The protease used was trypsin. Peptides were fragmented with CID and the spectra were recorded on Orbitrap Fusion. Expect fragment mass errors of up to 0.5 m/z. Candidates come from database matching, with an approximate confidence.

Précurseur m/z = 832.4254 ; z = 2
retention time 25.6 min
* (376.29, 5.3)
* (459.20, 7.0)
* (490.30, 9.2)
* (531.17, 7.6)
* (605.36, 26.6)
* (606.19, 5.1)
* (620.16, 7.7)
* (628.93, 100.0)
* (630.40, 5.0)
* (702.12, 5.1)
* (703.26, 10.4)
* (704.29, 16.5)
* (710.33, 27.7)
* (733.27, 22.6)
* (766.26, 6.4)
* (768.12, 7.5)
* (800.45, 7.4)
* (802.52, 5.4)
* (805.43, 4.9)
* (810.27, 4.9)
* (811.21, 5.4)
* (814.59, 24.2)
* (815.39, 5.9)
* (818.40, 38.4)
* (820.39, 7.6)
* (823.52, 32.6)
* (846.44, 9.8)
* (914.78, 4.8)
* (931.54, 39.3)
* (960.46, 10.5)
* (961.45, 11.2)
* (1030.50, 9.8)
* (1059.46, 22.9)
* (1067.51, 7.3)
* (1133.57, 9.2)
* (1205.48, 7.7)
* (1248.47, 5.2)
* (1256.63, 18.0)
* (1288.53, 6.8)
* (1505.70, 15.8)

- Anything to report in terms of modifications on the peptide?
  Yes, a TMT 6/10/11-plex tag on K12.

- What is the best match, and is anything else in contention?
  - DEYPEVLNVDNK[+229.1629] (confident)

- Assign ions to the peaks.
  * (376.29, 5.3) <y1>
* (459.20, 7.0) <n/a>
* (490.30, 9.2) <y2>
* (531.17, 7.6) <n/a>
* (605.36, 26.6) <y3>
* (606.19, 5.1) <n/a>
* (620.16, 7.7) <n/a>
* (628.93, 100.0) <y9++>
* (630.40, 5.0) <n/a>
* (702.12, 5.1) <n/a>
* (703.26, 10.4) <n/a>
* (704.29, 16.5) <y4>
* (710.33, 27.7) <y10++>
* (733.27, 22.6) <b6>
* (766.26, 6.4) <n/a>
* (768.12, 7.5) <n/a>
* (800.45, 7.4) <y5-H2O>
* (802.52, 5.4) <n/a>
* (805.43, 4.9) <n/a>
* (810.27, 4.9) <n/a>
* (811.21, 5.4) <n/a>
* (814.59, 24.2) <n/a>
* (815.39, 5.9) <n/a>
* (818.40, 38.4) <y5>
* (820.39, 7.6) <n/a>
* (823.52, 32.6) <parent-H2O++>
* (846.44, 9.8) <b7>
* (914.78, 4.8) <n/a>
* (931.54, 39.3) <y6>
* (960.46, 10.5) <b8>
* (961.45, 11.2) <n/a>
* (1030.50, 9.8) <y7>
* (1059.46, 22.9) <b9>
* (1067.51, 7.3) <n/a>
* (1133.57, 9.2) <n/a>
* (1205.48, 7.7) <n/a>
* (1248.47, 5.2) <n/a>
* (1256.63, 18.0) <y9>
* (1288.53, 6.8) <b11>
* (1505.70, 15.8) <n/a>

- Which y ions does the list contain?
  y1, y2, y3, y4, y5, y6, y7, y9 and y10.